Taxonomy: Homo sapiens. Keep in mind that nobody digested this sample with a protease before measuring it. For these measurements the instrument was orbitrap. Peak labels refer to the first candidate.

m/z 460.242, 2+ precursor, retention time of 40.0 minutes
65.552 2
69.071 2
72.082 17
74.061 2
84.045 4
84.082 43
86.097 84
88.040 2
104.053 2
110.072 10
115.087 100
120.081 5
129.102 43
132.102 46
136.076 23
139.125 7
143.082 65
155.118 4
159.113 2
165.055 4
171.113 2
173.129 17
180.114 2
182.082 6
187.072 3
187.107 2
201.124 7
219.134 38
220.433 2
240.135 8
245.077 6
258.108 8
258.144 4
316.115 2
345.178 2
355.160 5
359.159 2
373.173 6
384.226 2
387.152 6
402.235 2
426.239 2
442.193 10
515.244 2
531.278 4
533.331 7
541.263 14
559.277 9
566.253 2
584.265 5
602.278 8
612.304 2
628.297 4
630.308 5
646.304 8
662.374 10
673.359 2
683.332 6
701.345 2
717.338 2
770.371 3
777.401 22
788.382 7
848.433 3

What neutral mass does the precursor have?
918.469 Da = 2 × (m/z − 1.00728).

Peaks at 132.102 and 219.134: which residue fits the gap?
Subtraction gives 87.032, which matches the residue mass of serine (S) (87.032).

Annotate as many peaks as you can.
a2	115.087
immonium L/I	86.097
b2	143.082
y1	132.102
immonium K-NH3	84.082
y2	219.134
y7	777.401
immonium V	72.082
y6	662.374
int EK-H2O	240.135
b3	258.108
b6	602.278
b8	788.382
y2-H2O	201.124
y5	533.331
b7-H2O	683.332
int DEK	373.173
b4	387.152
int DE	245.077
b6-H2O	584.265
int DEK-H2O	355.160
int EK	258.144
immonium E-H2O	84.045
int AD	187.072
y8	848.433
b8-H2O	770.371
int KSVS	402.235
int SV	187.107
immonium D	88.040
b5	515.244
a4	359.159
b7	701.345
int SV-CO	159.113
int EKS	345.178
int ADE	316.115

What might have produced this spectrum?
AADEKSVSI - 99%

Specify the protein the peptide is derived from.
Potassium voltage-gated channel subfamily KQT member 5 (KCNQ5, Q9NR82), residues 382 to 390.